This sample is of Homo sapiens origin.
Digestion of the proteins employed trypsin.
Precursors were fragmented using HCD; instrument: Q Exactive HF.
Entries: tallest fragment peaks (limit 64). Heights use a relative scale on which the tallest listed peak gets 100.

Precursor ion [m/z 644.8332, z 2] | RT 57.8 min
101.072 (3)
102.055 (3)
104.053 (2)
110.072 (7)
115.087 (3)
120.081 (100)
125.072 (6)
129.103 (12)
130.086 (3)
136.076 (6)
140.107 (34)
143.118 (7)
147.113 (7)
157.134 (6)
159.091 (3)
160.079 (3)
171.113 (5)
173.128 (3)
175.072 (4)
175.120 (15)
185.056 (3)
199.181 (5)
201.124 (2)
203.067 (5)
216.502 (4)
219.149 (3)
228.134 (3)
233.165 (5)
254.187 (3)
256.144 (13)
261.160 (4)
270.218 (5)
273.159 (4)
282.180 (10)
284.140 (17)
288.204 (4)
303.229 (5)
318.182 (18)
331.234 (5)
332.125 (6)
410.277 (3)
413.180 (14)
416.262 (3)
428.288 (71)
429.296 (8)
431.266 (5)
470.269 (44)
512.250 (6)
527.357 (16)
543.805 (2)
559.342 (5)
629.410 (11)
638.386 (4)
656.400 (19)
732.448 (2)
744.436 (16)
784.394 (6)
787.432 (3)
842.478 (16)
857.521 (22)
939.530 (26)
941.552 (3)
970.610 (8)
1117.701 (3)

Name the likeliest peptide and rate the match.
DSFPWEVPK(prop)K
P(correct): 90%

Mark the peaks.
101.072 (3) [?]
102.055 (3) [imm. E]
104.053 (2) [?]
110.072 (7) [?]
115.087 (3) [?]
120.081 (100) [imm. F]
125.072 (6) [?]
129.103 (12) [y1-H2O]
130.086 (3) [y1-NH3]
136.076 (6) [?]
140.107 (34) [?]
143.118 (7) [?]
147.113 (7) [y1]
157.134 (6) [?]
159.091 (3) [imm. W]
160.079 (3) [?]
171.113 (5) [?]
173.128 (3) [?]
175.072 (4) [a2]
175.120 (15) [?]
185.056 (3) [b2-H2O]
199.181 (5) [?]
201.124 (2) [?]
203.067 (5) [b2]
216.502 (4) [?]
219.149 (3) [?]
228.134 (3) [?]
233.165 (5) [?]
254.187 (3) [internal PK(prop)-CO]
256.144 (13) [internal PW-CO]
261.160 (4) [?]
270.218 (5) [?]
273.159 (4) [?]
282.180 (10) [internal PK(prop)]
284.140 (17) [internal PW]
288.204 (4) [?]
303.229 (5) [?]
318.182 (18) [?]
331.234 (5) [y2]
332.125 (6) [b3-H2O]
410.277 (3) [y3-H2O]
413.180 (14) [internal PWE]
416.262 (3) [?]
428.288 (71) [y3]
429.296 (8) [?]
431.266 (5) [?]
470.269 (44) [y7²⁺]
512.250 (6) [internal PWEV]
527.357 (16) [y4]
543.805 (2) [y8²⁺]
559.342 (5) [?]
629.410 (11) [?]
638.386 (4) [y5-H2O]
656.400 (19) [y5]
732.448 (2) [?]
744.436 (16) [?]
784.394 (6) [?]
787.432 (3) [?]
842.478 (16) [y6]
857.521 (22) [?]
939.530 (26) [y7]
941.552 (3) [?]
970.610 (8) [?]
1117.701 (3) [?]

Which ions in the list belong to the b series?
b2.